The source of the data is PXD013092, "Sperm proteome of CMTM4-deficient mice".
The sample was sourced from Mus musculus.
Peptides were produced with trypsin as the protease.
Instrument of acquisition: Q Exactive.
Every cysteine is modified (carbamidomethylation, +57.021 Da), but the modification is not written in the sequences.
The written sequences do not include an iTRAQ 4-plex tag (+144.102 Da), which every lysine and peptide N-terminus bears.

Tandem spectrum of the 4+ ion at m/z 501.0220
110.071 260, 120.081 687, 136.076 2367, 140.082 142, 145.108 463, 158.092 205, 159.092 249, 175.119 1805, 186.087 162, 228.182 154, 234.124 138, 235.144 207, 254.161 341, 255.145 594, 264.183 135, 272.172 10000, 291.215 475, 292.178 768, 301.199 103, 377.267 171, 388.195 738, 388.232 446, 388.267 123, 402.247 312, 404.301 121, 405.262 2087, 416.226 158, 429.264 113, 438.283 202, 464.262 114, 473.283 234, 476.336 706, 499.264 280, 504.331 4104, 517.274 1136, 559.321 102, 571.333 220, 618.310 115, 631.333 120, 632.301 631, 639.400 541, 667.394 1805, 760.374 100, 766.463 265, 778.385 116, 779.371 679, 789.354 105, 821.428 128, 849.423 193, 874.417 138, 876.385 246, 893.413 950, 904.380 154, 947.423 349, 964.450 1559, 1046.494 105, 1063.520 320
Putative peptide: FLVYVANFDEKDPR
Probability: 99%
Modified residues: only the fixed ones
Molecular formula: C88[13C]6H141N21[15N]2O25
Calculated mass: 2000.0611 Da
Bonds covered: 7 of 13
From protein: Rab GDP dissociation inhibitor beta (Gdi2, Q61598)
Location: 143-156
Species: Mus musculus
Observed mass: 2000.059 Da
Residues whose order the peaks leave open: A6-D12
Matched peaks: 120.08 immonium F | 136.08 immonium Y | 145.11 cleaved tag | 158.09 y1-NH3 | 175.12 y1 | 186.09 AN internal | 254.16 y2-H2O | 255.15 y2-NH3 | 264.18 a1 | 272.17 y2 | 292.18 b1 | 377.27 a2 | 388.23 KD internal | 402.25 EK internal | 405.26 b2 | 476.34 a3 | 499.26 DEK-H2O internal | 504.33 b3 | 517.27 DEK internal | 618.31 y9²⁺ | 632.30 DEKD internal | 639.40 a4 | 667.39 b4 | 766.46 b5